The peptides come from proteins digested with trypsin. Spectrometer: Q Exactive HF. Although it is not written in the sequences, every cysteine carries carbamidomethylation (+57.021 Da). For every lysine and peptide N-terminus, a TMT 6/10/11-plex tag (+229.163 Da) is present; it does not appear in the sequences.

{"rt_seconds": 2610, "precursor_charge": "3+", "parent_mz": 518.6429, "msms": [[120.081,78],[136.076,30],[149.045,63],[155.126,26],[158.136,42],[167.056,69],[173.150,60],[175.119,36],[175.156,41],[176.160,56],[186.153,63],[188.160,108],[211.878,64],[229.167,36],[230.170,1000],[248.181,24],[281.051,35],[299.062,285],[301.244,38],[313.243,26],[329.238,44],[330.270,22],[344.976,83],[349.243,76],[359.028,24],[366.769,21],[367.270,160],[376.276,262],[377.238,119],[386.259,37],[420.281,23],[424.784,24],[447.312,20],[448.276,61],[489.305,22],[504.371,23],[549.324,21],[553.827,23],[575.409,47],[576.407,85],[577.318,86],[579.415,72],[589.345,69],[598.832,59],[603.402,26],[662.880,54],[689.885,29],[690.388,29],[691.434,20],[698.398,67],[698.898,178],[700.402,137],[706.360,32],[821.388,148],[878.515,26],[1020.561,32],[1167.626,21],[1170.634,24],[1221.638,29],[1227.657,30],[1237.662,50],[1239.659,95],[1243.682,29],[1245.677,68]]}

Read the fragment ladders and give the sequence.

The precursor ion at m/z 518.6429 carries charge 3+, so its neutral mass is 1552.907 Da.

b ladder as read from the N-terminus, with a proton (1.007) as the base:
b1 377.238: +376.231 = F with the terminal +229.16
b2 448.276: +71.038 = A
b3 577.318: +129.042 = E
b4 706.360: +129.042 = E
b5 821.388: +115.028 = D
The whole peptide (MH+ - H2O) lies 714.52 above the last b ion, matching a mass that would fit K(+229.16) + K(+229.16)

So far the sequence reads FAEED[gap 714.52], with masses in place of the unread parts.

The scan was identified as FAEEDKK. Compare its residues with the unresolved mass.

The gap of 714.52 is K[TMT6plex]K[TMT6plex], calculated 714.516.
Calculated mass 1552.907 Da; observed 1552.907 Da.

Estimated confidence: 0.99
Assigned peaks: {"120.081": "imm F", "230.170": "cleaved tag", "349.243": "a1", "367.270": "y2(2+)", "376.276": "y1", "377.238": "b1", "420.281": "a2", "424.784": "y3(2+)", "448.276": "b2", "489.305": "y4(2+)", "549.324": "a3", "553.827": "y5(2+)", "577.318": "b3", "589.345": "y6(2+)", "706.360": "b4", "821.388": "b5"}